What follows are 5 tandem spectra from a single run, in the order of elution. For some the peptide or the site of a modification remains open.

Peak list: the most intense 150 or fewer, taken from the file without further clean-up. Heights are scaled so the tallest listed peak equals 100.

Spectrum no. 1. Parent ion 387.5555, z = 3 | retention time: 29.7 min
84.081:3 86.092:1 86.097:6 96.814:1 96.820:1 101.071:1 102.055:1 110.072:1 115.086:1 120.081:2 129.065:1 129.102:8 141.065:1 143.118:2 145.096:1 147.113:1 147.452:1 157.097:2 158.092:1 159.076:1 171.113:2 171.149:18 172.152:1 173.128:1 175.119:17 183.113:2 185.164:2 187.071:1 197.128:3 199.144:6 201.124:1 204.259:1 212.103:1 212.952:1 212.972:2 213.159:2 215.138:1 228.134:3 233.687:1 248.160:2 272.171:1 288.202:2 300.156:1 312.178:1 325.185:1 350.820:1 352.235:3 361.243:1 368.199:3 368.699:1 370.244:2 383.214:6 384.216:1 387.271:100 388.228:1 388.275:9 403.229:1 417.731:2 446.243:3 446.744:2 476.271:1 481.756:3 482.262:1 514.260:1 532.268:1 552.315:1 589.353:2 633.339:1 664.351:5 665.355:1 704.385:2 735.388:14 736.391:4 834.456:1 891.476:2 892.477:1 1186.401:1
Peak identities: 175.119 = y1, 312.178 = y2, 383.214 = y3, 664.351 = y6, 735.388 = y7, 368.199 = y7^2, 834.456 = y8, 417.731 = y8^2, 891.476 = y9, 446.243 = y9^2, 481.756 = y10^2, 199.144 = b2, 158.092 = y1-NH3, 171.149 = a2, 101.071 = internal AG-CO, 129.065 = internal AG, 129.102 = internal GV-CO, 143.118 = internal VA-CO, 157.097 = internal GV, 171.113 = internal VA, 228.134 = internal VAG, 86.097 = imm L/I, 110.072 = imm H, 172.152 = a2 M+1, 368.699 = y7^2 M+1, 384.216 = y3 M+1, 446.744 = y9^2 M+1, 482.262 = y10^2 M+1, 665.355 = y6 M+1, 736.391 = y7 M+1, 892.477 = y9 M+1
Best match: VVAGVAN(-nh3)ALAHR
Chance of being right: 0.70

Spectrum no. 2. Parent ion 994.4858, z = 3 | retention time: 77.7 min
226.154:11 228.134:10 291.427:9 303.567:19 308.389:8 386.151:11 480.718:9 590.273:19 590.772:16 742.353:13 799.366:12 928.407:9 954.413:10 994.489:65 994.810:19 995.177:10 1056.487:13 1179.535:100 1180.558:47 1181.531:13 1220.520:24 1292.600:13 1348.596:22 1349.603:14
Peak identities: 954.413 = y9, 1179.535 = y11, 590.273 = y11^2, 1292.600 = y12, 226.154 = b2, 1056.487 = b10, 1348.596 = b12, 228.134 = internal LN, 590.772 = y11^2 M+1, 1349.603 = b12 M+1
Best match: KPPTMSIDDAYELLNLPQGQGPHDESK picked at isotope +1
Chance of being right: 0.60

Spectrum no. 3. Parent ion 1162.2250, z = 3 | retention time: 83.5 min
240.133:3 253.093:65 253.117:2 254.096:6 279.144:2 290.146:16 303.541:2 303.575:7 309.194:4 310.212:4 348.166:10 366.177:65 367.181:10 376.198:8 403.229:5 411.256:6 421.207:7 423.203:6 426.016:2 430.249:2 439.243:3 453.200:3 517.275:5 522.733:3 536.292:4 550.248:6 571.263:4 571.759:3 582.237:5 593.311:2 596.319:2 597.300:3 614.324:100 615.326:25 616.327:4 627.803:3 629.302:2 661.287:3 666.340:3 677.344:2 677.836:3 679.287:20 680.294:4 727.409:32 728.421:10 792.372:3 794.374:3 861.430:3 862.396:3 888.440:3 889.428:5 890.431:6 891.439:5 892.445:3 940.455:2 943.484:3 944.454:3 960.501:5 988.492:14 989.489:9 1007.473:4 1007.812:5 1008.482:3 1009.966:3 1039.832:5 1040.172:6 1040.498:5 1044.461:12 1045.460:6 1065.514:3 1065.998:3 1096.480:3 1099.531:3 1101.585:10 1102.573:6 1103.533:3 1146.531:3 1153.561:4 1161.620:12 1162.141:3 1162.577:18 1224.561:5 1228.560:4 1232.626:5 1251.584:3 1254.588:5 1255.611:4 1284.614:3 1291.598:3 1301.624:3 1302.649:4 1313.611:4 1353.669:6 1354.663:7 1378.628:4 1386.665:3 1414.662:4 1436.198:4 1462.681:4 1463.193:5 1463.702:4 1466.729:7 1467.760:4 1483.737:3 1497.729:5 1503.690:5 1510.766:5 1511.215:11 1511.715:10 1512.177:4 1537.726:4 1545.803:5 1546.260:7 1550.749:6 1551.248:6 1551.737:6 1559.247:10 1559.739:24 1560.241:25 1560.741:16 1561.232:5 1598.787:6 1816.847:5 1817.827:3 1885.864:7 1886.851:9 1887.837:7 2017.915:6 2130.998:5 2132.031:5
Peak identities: 290.146 = y2, 403.229 = y3, 517.275 = y4, 614.324 = y5, 727.409 = y6, 944.454 = y17^2, 1009.966 = y18^2, 2132.031 = y19, 1414.662 = y25^2, 253.093 = b2, 366.177 = b3, 1044.461 = b9, 522.733 = b9^2, 571.263 = b10^2, 1254.588 = b11, 627.803 = b11^2, 1353.669 = b12, 677.344 = b12^2, 1466.729 = b13, 1436.198 = b26^2, 596.319 = y5-H2O, 597.300 = y5-NH3, 348.166 = b3-H2O, 310.212 = internal PLV, 421.207 = internal PPPE, 423.203 = internal PPPM, 453.200 = internal PPEE, 536.292 = internal PPPMI, 550.248 = internal PPPEE, 582.237 = internal PPEEE, 254.096 = b2 M+1, 367.181 = b3 M+1, 615.326 = y5 M+1, 616.327 = y5 M+2, 1045.460 = b9 M+1, 1354.663 = b12 M+1
Best match: DHLPPPEEEPLVLMCGPPPMIQYACLPNLDR
Chance of being right: 0.90
Formula: C155H242N38O45S4 | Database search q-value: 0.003

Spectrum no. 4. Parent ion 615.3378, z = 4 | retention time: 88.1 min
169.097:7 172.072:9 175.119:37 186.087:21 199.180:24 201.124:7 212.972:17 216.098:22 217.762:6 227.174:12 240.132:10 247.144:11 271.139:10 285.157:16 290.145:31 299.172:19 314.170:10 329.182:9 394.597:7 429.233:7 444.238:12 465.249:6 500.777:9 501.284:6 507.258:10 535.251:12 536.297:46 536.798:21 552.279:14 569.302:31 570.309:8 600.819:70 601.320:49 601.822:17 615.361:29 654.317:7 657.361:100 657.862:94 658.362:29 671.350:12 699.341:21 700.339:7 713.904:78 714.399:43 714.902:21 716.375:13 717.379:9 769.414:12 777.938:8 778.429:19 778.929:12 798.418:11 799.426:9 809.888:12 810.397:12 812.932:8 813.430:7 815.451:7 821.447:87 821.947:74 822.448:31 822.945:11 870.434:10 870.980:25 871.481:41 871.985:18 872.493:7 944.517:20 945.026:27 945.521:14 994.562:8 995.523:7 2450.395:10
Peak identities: 175.119 = y1, 290.145 = y2, 444.238 = y7^2, 500.777 = y8^2, 536.297 = y9^2, 600.819 = y10^2, 657.361 = y11^2, 713.904 = y12^2, 777.938 = y13^2, 821.447 = y14^2, 870.980 = y15^2, 944.517 = y16^2, 186.087 = b2, 299.172 = b3, 569.302 = b6, 716.375 = b7, 671.350 = y5-NH3, 870.434 = y7-NH3, 769.414 = y13-NH3^2, 812.932 = y14-NH3^2, 552.279 = b6-NH3, 699.341 = b7-NH3, 798.418 = b8-NH3, 172.072 = internal GN, 199.180 = internal LL-CO, 216.098 = internal SQ, 227.174 = internal LL, 247.144 = internal VF, 271.139 = internal GNV, 285.157 = internal LGN, 314.170 = internal LEA, 329.182 = internal SQL, 536.798 = y9^2 M+1, 570.309 = b6 M+1, 601.320 = y10^2 M+1, 601.822 = y10^2 M+2, 657.862 = y11^2 M+1, 658.362 = y11^2 M+2, 700.339 = b7-NH3 M+1, 714.399 = y12^2 M+1, 714.902 = y12^2 M+2, 717.379 = b7 M+1, 799.426 = b8-NH3 M+1, 813.430 = y14-NH3^2 M+1, 821.947 = y14^2 M+1, 822.448 = y14^2 M+2, 822.945 = y14^2 M+3, 871.481 = y15^2 M+1, 871.985 = y15^2 M+2, 872.493 = y15^2 M+3, 945.026 = y16^2 M+1, 945.521 = y16^2 M+2
Best match: NALGNVFVSQLLEALAQLREDR picked at isotope +2
Chance of being right: 0.99
Formula: C107H178N32O34 | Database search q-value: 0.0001

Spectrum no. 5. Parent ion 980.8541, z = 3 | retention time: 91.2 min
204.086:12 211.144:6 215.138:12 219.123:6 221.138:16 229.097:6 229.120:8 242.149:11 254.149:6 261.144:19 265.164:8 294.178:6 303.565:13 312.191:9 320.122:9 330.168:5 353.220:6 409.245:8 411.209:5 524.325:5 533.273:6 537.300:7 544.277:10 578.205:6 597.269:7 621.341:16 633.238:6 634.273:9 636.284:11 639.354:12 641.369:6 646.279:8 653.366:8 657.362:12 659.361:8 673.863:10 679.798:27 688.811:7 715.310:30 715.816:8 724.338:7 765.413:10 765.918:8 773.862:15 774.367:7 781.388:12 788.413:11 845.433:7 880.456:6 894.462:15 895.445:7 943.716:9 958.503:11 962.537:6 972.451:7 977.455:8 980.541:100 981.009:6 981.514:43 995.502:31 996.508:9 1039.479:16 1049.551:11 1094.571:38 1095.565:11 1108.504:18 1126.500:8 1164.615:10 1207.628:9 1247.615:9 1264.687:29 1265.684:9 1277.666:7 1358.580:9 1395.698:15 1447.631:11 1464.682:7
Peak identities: 261.144 = y2, 788.413 = y7, 621.341 = b5, 533.273 = b9^2, 1164.615 = b10, 639.354 = b11^2, 673.863 = b12-H2O^2
Best match: KMTFLPTM(ox)VVLSTMMLPLTPMLSVLE picked at isotope +1
Chance of being right: 0.55

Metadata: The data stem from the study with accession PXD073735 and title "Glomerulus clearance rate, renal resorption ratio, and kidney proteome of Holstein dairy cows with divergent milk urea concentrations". The sample was sourced from Bos taurus. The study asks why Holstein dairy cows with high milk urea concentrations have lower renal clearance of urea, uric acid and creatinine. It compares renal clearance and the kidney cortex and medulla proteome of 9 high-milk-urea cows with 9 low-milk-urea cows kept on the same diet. Conditions of this sample: strain: German Holstein; material: kidney cortex and medulla; medium: total mixed ration, 15% crude protein. The peptides result from digestion with trypsin. Acquisition was done on Q Exactive HF.